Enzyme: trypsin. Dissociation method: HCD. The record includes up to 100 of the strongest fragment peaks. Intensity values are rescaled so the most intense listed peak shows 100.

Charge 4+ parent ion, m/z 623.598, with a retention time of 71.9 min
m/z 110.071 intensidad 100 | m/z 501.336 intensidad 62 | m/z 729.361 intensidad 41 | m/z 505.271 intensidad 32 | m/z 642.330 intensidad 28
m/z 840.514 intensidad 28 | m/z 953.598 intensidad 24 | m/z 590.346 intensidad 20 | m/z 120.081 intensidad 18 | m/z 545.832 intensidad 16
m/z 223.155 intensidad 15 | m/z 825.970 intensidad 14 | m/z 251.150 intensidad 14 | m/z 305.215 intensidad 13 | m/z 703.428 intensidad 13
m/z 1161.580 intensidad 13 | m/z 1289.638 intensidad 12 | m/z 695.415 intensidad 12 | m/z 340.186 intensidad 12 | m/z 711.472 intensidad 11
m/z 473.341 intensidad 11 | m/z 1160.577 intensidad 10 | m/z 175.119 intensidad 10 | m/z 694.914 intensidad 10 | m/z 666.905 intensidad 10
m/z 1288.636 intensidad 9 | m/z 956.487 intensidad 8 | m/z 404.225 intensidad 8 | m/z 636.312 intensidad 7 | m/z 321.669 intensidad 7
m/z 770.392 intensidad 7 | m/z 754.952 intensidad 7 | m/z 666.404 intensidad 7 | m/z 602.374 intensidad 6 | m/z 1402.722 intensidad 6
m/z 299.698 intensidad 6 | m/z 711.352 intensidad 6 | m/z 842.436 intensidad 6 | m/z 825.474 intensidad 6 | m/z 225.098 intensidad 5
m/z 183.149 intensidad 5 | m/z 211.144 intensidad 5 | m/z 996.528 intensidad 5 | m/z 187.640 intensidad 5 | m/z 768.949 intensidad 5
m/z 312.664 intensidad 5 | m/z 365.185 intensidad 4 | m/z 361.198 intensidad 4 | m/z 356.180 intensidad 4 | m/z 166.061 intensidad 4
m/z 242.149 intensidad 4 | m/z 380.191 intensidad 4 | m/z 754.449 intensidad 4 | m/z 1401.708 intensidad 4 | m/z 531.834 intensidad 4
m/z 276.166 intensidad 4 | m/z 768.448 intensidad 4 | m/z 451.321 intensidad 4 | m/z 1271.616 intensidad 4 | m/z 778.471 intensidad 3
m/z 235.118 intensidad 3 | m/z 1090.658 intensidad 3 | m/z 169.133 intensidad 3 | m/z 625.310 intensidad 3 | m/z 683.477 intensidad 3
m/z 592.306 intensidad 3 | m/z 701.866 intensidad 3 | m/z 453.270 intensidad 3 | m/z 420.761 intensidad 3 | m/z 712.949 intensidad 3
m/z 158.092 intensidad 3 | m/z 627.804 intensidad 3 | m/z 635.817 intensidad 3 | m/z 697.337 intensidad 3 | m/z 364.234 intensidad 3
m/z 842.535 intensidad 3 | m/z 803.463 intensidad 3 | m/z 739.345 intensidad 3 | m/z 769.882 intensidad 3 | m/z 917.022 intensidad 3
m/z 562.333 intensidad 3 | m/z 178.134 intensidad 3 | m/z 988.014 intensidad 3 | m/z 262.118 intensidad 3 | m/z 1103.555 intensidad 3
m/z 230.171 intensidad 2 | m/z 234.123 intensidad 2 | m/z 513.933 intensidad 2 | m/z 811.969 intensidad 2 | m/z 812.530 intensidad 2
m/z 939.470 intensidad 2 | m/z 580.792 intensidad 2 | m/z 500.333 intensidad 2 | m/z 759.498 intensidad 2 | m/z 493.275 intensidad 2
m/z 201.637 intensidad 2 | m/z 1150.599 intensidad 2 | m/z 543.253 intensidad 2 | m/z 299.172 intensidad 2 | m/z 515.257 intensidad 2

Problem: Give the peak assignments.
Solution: [(175.119, "y1"), (276.166, "y2"), (404.225, "y3"), (505.271, "y4"), (642.330, "y5"), (321.669, "y5^2"), (729.361, "y6"), (365.185, "y6^2"), (956.487, "y8"), (1103.555, "y9"), (1160.577, "y10"), (580.792, "y10^2"), (1288.636, "y11"), (1401.708, "y12"), (501.336, "b2"), (711.472, "b4"), (840.514, "b5"), (953.598, "b6"), (1090.658, "b7"), (545.832, "b7^2"), (602.374, "b8^2"), (666.404, "b9^2"), (694.914, "b10^2"), (768.448, "b11^2"), (825.474, "b12^2"), (158.092, "y1-NH3"), (625.310, "y5-NH3"), (312.664, "y5-H2O^2"), (711.352, "y6-H2O"), (356.180, "y6-H2O^2"), (939.470, "y8-NH3"), (1271.616, "y11-NH3"), (635.817, "y11-H2O^2"), (636.312, "y11-NH3^2"), (917.022, "b14-NH3^2"), (473.341, "a2"), (683.477, "a4"), (183.149, "internal PL-CO"), (211.144, "internal PL"), (223.155, "internal LH-CO"), (225.098, "internal SH"), (234.123, "internal FN-CO"), (242.149, "internal IQ"), (251.150, "internal LH"), (262.118, "internal FN"), (299.172, "internal IQG"), (340.186, "internal PLE"), (364.234, "internal LHI"), (380.191, "internal ELH"), (453.270, "internal PLEL"), (493.275, "internal LELH"), (110.071, "imm H"), (120.081, "imm F"), (305.215, "whole tag"), (666.905, "b9^2 M+1"), (695.415, "b10^2 M+1"), (768.949, "b11^2 M+1"), (1161.580, "y10 M+1"), (1289.638, "y11 M+1"), (1402.722, "y12 M+1")]

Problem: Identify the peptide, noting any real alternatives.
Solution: (+304.21)-PVPLELHIQGFNISHTQTR
P(correct): 0.99

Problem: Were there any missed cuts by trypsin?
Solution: Missed cleavages: none.